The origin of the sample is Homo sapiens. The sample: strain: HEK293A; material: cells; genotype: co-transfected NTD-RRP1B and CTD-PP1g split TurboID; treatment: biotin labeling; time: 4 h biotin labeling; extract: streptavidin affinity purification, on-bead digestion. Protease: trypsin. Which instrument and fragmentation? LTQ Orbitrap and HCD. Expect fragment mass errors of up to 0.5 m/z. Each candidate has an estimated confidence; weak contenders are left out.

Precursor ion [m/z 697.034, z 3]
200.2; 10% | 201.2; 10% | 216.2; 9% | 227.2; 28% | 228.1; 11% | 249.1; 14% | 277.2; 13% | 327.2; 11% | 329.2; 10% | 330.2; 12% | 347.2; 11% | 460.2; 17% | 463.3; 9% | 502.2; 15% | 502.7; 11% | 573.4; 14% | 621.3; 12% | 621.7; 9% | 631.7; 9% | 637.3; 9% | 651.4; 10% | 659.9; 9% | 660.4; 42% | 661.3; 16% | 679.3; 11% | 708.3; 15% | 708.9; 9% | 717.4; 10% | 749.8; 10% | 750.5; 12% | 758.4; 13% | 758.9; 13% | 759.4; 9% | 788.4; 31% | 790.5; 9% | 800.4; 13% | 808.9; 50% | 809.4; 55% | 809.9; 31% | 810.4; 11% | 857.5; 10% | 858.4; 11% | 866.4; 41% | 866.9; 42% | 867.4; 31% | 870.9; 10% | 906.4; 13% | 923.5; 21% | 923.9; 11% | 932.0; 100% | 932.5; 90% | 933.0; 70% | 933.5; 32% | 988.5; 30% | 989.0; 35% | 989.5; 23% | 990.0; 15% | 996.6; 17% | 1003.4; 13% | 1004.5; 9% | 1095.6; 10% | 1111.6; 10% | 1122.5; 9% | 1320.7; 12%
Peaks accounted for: 932.0 y16++, 809.4 y14++, 660.4 y6, 866.9 y15++, 788.4 y7, 988.5 y17++, 227.2 b2, 996.6 y9, 460.2 y4, 661.3 y6 isotope, 708.3 y12++, 573.4 y5, 758.4 y13++, 330.2 a3 or y3-NH3, 347.2 y3, 651.4 b11++, 329.2 y3-H2O, 1111.6 y10, 621.7 y16+++, 463.3 y8++
Sequence: LLMDTTFRDAHQSLLATR
Certainty: almost certain, 99%
Elemental formula: C90H149N27O28S; Explained intensity: 38%; Backbone bonds with an ion: 14 of 17; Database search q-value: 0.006; Taxon: Homo sapiens; Order taken from the database: F7-R8, A16-R18